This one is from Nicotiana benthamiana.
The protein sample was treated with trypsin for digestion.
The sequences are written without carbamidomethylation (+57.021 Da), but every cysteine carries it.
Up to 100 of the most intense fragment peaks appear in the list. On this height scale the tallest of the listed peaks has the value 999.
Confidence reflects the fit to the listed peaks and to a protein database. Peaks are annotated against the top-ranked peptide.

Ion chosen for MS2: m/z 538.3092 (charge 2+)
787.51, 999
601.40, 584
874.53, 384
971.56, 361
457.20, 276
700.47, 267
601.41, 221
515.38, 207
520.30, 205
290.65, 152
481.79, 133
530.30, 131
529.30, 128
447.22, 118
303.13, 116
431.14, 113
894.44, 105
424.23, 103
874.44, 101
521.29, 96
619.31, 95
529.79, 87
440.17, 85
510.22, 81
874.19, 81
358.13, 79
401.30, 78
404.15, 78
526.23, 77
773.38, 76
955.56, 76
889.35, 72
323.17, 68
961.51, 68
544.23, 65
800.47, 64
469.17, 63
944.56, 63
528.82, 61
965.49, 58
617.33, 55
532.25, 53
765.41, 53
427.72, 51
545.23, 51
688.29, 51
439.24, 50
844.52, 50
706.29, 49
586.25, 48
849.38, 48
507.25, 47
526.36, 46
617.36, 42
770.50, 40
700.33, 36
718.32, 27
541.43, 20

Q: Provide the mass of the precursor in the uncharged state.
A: Subtract 1.00728 from the m/z and multiply the result by 2: 1074.604 Da.

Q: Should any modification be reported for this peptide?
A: The answer is no.

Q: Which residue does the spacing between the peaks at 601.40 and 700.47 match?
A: The spacing comes out at 99.07. That corresponds to valine (V), residue mass 99.07.

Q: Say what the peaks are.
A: 601.40 y5, 700.47 y6, 874.53 y8, 358.13 b4-H2O, 457.20 b5-H2O, 544.23 b6-H2O, 529.30 precursor-H2O^2+, 529.79 precursor-NH3^2+

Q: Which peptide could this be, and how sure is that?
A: NSSSVSLILR, confident

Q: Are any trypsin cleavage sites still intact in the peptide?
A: Zero missed sites.

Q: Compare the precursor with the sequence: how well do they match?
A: Against the calculated m/z of 538.3089, the error is +0.5 ppm.